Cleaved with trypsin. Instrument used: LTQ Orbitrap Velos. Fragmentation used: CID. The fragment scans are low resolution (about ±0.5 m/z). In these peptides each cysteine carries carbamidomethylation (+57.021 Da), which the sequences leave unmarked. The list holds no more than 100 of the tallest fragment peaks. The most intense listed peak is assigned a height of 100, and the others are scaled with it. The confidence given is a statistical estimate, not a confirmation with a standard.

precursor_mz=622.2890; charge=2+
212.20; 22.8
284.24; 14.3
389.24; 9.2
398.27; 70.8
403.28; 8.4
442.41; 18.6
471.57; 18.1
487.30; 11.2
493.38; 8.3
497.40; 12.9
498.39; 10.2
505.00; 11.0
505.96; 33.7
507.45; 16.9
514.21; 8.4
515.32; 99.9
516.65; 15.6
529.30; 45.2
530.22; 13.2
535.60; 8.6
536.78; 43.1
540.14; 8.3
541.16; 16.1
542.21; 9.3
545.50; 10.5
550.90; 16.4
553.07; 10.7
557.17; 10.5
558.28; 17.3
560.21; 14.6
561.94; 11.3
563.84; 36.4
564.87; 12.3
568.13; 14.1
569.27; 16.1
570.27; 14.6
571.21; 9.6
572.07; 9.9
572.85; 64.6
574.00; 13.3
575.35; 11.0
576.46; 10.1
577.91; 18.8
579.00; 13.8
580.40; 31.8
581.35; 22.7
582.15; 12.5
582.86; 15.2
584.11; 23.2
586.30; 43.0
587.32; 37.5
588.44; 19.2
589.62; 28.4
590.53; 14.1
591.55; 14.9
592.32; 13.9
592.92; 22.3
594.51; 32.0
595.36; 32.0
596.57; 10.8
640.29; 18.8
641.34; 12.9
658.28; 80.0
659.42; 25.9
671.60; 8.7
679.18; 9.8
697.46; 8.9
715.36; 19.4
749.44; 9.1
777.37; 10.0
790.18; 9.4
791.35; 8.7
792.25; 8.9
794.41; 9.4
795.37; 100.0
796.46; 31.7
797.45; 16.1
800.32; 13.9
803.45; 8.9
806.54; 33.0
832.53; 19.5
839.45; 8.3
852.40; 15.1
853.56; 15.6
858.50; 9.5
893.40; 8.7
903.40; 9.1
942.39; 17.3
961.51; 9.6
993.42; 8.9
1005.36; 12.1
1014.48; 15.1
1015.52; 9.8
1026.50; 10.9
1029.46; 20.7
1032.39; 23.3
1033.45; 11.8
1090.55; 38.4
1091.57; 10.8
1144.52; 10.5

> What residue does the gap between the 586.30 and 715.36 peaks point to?
Difference 129.06, in line with glutamate (E) (residue mass 129.04).

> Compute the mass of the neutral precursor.
In daltons, 1242.563, from (m/z − 1.00728) × 2.

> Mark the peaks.
795.37 y7, 515.32 y9^2+, 658.28 y6, 398.27 y7^2+, 572.85 y10^2+, 529.30 y5, 586.30 b5, 796.46 y7 M+1, 659.42 y6 M+1, 1032.39 b9, 212.20 y2, 1029.46 y9, 715.36 b6, 640.29 y6-H2O, 942.39 y8, 530.22 y5 M+1, 1033.45 b9 M+1, 1144.52 y10, 777.37 y7-H2O, 903.40 b8

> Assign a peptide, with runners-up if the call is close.
VDSFHESTEGK[Label:13C(6)15N(2)]
Assignment confidence: high

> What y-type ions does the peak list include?
y2, y5, y6, y7, y8, y9 and y10.

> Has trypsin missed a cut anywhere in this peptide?
None were missed.

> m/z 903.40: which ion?
Identity of m/z 903.40: b8 - the first 8 residues (VDSFHEST), charge 1+.